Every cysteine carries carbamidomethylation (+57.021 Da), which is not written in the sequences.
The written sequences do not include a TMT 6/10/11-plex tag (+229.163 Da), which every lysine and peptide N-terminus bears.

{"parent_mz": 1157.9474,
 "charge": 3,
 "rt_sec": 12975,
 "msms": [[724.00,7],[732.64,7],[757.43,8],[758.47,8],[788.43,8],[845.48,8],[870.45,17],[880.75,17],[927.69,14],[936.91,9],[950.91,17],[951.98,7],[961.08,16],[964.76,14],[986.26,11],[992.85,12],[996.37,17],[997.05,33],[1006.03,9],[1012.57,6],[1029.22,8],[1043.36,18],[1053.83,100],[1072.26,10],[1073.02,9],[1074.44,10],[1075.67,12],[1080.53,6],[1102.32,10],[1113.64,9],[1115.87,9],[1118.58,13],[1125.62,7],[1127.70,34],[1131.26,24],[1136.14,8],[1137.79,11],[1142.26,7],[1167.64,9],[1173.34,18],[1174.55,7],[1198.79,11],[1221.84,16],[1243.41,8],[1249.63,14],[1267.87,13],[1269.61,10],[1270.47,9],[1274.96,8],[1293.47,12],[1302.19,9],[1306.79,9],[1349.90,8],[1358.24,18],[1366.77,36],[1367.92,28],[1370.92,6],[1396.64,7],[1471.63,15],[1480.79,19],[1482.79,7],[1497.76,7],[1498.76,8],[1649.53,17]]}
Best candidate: LKDCVGSEVENACANPAAGTVILLENLR [high]
PTMs: only the fixed ones
Molecular formula: C142[13C]8H253N39[15N]2O48S2
Monoisotopic mass: 3470.8267 Da
Precursor error: -1.8 ppm
Matched intensity: 50%
Bonds covered: 14 of 27
Protein's organism: Rattus norvegicus
Observed mass: 3470.820 Da
Termini: one end was not made by the enzyme
Residues the ladder does not order: L1-C4, G6-V9, A12-C13, G19-V21, L23-L27
Interpreted peaks:
| m/z | ion |
|---|---|
| 1053.83 | b15++ |
| 1366.77 | y13+ |
| 1127.70 | y10+ or y21++ |
| 1367.92 | y13+ isotope |
| 1480.79 | y14+ |
| 1358.24 | b22++ |
| 1173.34 | b18++ |
| 870.45 | y7+ |
| 1649.53 | b27++ |
| 996.37 | b14++ |
| 961.08 | b13++ |
| 1249.63 | y24++ |
| 1137.79 | b17++ |
| 1198.79 | y11+ |
| 1269.61 | y12+ |
| 1074.44 | b5+ |
| 1102.32 | b16++ |
| 1270.47 | y12+ isotope |
| 1113.64 | b6-H2O+ |
| 757.43 | y6+ |
| 845.48 | b11++ |
| 788.43 | b10++ |
| 724.00 | b9++ |

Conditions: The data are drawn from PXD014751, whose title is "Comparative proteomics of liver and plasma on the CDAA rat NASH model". Sample species: Rattus norvegicus. Sample details: strain: Han Wistar (RjHan:WI); time: 12 weeks on diet; diet: CDAA and CSAA animals mixed in one TMT plex. The enzyme used for digestion was trypsin. MS2 spectra: CID, acquired on Orbitrap Fusion Lumos. MS2 resolution: low (0.5 m/z tolerance).